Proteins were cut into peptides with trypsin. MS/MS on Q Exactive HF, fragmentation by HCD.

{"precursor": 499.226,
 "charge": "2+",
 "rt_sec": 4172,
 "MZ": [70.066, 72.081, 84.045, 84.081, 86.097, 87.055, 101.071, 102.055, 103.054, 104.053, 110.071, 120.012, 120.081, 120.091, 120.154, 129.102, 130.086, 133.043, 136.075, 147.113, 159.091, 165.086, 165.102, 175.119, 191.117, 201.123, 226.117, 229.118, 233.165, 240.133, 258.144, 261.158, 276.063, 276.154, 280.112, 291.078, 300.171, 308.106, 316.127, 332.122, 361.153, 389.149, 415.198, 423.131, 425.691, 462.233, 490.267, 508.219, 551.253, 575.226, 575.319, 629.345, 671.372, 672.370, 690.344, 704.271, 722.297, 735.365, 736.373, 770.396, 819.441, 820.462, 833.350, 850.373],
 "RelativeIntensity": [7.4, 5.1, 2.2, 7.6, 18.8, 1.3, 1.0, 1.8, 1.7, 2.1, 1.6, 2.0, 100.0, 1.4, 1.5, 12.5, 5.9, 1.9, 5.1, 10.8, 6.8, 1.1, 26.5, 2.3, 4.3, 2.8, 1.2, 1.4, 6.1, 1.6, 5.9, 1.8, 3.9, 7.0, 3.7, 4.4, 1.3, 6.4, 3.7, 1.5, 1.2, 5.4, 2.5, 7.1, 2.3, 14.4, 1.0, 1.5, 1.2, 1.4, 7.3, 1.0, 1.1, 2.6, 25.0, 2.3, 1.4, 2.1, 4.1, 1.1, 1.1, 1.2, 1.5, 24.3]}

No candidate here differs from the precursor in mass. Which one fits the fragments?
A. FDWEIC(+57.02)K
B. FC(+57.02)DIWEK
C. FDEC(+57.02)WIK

(B)
b and y ion matches: 3 for A, 10 for B and 3 for C.

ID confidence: 99%
Assigned peaks: 84.045 E-H2O immonium, 84.081 K-NH3 immonium, 86.097 L/I immonium, 102.055 E immonium, 120.081 F immonium, 129.102 y1-H2O, 130.086 y1-NH3, 133.043 C(cam) immonium, 147.113 y1, 159.091 W immonium, 201.123 int. DI-CO, 229.118 int. DI, 258.144 y2-H2O, 276.063 int. C(+57.02)D, 276.154 y2, 280.112 a2, 300.171 int. IW, 308.106 b2, 316.127 int. WE, 389.149 int. C(+57.02)DI, 415.198 int. DIW, 423.131 b3, 425.691 y6^2, 462.233 y3, 575.226 int. C(+57.02)DIW, 575.319 y4, 690.344 y5, 722.297 b5, 833.350 y6-NH3, 850.373 y6